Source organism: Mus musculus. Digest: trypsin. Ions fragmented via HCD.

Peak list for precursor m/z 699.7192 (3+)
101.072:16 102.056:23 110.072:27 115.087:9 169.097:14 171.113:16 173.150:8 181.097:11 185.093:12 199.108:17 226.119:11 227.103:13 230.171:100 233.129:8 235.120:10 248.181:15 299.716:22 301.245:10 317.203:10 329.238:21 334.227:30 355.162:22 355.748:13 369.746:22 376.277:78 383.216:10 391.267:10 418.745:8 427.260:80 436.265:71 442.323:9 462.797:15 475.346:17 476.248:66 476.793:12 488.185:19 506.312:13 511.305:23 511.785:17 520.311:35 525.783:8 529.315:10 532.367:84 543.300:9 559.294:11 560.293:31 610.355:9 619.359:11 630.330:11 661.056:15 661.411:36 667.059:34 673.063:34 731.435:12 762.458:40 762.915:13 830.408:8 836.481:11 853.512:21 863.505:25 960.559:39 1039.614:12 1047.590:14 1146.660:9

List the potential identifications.
[+229.1629]-VIRS[+79.9663]ADVSPTTEGVK[+229.1629] [firm, 99%]

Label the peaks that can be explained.
ion	m/z
tag ion	230.171
y3	532.367
b6-H3PO4++	427.260
y1	376.277
b6++	476.248
y5	762.458
y7	960.559
y4	661.411
b8-H3PO4++	520.311
prec-H3PO4+++	667.059
b8-H2O++	560.293
b4-H3PO4++	334.227
y6	863.505
imm E	102.056
b3++	299.716
b5-H3PO4++	369.746
b1	329.238
b6-H3PO4	853.512
y2	475.346
PT internal	199.108
PT-CO internal	171.113
y8	1047.590
b13-H3PO4++	762.915
b7-H3PO4++	476.793
SP internal	185.093
b8-H3PO4	1039.614
PT-H2O internal	181.097
b10-H3PO4++	619.359
a1	301.245
b4++	383.216
b2	442.323
y9	1146.660
b7++	525.783